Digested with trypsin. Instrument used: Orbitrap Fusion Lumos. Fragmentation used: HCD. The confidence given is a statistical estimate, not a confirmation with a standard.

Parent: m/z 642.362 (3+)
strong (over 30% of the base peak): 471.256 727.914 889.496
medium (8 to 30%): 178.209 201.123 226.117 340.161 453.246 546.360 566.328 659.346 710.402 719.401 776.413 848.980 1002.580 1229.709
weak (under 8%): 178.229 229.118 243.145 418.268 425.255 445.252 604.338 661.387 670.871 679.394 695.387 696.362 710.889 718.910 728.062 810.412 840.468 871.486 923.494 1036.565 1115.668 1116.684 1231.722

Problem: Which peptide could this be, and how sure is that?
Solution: DLK[+114.0429]PQNLLIDDKGTIK (confident)

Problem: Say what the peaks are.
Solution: 727.914 = y13²⁺ | 471.256 = b3 | 889.496 = y8 | 776.413 = y7 | 201.123 = a2 | 1002.580 = y9 | 453.246 = b3-H2O | 848.980 = y14²⁺ | 566.328 = b9-H2O²⁺ | 1229.709 = y11 | 226.117 = PQ internal | 340.161 = PQN internal | 719.401 = y13-NH3²⁺ | 546.360 = y5 | 661.387 = y6 | 418.268 = y4 | 923.494 = b7 | 840.468 = y14-NH3²⁺ | 445.252 = y8²⁺ | 1115.668 = y10 | 696.362 = b5 | 810.412 = b6 | 229.118 = b2 | 718.910 = y13-H2O²⁺ | 679.394 = y12²⁺ | 670.871 = y12-NH3²⁺ | 871.486 = y8-H2O

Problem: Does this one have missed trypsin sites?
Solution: Missed after K12; count 1.

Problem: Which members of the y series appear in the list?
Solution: y4, y5, y6, y7, y8, y9, y10, y11, y12, y13 and y14.

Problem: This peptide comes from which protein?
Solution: Cyclin-dependent kinase 1 (CDK1, P06493), residues 128 to 143.

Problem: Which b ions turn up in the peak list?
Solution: b2, b3, b5, b6 and b7.